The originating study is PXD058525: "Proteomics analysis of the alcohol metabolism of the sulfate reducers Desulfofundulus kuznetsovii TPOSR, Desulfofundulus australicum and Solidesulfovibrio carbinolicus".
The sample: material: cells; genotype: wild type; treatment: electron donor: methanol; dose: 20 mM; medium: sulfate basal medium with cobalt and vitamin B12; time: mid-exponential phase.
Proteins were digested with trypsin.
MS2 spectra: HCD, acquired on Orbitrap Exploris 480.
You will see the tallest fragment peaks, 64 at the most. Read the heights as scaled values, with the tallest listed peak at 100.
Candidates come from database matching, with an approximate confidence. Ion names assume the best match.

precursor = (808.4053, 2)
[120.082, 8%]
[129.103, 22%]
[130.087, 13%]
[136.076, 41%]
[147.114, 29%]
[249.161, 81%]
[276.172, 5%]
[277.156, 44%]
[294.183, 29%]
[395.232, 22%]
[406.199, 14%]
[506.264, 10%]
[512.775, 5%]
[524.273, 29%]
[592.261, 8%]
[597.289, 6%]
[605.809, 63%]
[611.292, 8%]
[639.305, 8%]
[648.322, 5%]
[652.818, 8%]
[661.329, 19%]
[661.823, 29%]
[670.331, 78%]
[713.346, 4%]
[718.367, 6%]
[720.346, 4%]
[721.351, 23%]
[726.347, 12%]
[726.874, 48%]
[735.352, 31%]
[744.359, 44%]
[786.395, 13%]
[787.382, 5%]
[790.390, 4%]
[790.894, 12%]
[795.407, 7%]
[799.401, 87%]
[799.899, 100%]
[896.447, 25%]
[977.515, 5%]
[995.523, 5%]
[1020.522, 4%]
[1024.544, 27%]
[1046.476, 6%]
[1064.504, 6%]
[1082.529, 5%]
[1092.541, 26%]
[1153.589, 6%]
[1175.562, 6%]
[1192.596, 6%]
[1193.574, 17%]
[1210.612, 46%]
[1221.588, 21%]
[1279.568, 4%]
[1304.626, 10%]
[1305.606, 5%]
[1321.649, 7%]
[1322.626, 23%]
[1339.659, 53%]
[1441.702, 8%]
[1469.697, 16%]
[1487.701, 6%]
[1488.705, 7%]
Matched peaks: {"parent-NH3^2": 799.899, "parent-H2O^2": 799.401, "a2": 249.161, "y11^2": 670.331, "y10^2": 605.809, "y11": 1339.659, "y12^2": 726.874, "y10": 1210.612, "b2": 277.156, "Imm-Y": 136.076, "b12^2": 735.352, "y2": 294.183, "y4": 524.273, "y1": 147.114, "b11^2": 661.823, "y8": 1024.544, "b9": 1092.541, "y7": 896.447, "b11": 1322.626, "y3": 395.232, "y1-H2O": 129.103, "b10": 1221.588, "y11-H2O^2": 661.329, "y10-NH3": 1193.574, "b12": 1469.697, "b3": 406.199, "y1-NH3": 130.087, "b12-H2O^2": 726.347, "y4-H2O": 506.264, "b11-H2O": 1304.626, "Imm-F": 120.082, "b5": 592.261, "y5": 639.305, "b11-H2O^2": 652.818, "a12": 1441.702, "b10^2": 611.292, "y6": 795.407, "y11-H2O": 1321.649, "y12-NH3^2": 718.367, "y10-NH3^2": 597.289, "y9": 1153.589, "y10-H2O": 1192.596, "y8^2": 512.775, "b8": 977.515, "b11-NH3": 1305.606, "y2-H2O": 276.172}
Call: YLEGEKTRDETFK
ID confidence: 99%
Lower-ranked matches: -
PTMs: none; Molecular formula: C71H110N18O25; Calculated mass: 1614.7890 Da; Precursor mass error: +4.4 ppm; Intensity explained: 88%; Bonds covered: 12 of 12; Observed mass: 1614.796 Da; Stretches of unproven order: none